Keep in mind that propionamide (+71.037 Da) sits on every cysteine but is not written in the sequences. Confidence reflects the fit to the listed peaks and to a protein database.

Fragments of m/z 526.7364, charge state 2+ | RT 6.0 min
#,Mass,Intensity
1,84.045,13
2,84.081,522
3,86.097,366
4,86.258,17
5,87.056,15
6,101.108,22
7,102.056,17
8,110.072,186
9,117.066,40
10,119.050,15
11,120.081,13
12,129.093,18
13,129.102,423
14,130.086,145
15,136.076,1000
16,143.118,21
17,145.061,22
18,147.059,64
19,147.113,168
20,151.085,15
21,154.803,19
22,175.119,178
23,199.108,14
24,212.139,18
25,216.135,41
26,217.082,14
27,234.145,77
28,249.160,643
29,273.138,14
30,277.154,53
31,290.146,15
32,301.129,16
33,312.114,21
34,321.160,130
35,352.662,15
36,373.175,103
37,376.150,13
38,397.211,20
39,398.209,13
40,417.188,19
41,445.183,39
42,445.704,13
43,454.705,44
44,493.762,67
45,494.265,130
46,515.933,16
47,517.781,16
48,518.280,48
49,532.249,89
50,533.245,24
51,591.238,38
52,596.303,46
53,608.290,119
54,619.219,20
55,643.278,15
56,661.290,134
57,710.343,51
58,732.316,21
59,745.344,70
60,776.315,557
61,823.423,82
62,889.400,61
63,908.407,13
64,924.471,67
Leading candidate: GSYHCICK [95%]
PTMs: only the fixed ones | Precursor error: +0.3 ppm | Intensity explained: 56% | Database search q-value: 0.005 | From protein: Fibrillin-1 (FBN1, P35555) | Neutral mass: 1051.458 Da | Order taken from the database: G1-S2
Fragment annotation: {"Imm-Y": 136.08, "Imm-K-NH3": 84.08, "y1-H2O": 129.10, "Imm-L/I": 86.10, "Imm-H": 110.07, "y1": 147.11, "y1-NH3": 130.09, "y2": 321.16, "y4": 608.29, "y5++": 373.18, "y5": 745.34, "y6++": 454.71, "a2": 117.07, "b4": 445.18, "a5": 591.24, "Imm-K": 101.11, "b2": 145.06, "b6": 732.32, "b5": 619.22, "a4": 417.19, "y6": 908.41}
Looks chimeric with: YIDENQDR, charge 2, m/z 526.74; its peaks: y1 175.12, b2 277.15, y2 290.15, y4 532.25, y5 661.29, y6 776.32, y7 889.40

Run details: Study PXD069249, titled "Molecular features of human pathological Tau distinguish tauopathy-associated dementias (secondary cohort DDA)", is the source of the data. The sample was sourced from Homo sapiens. Digestion: trypsin. Measured on Q Exactive HF (HCD).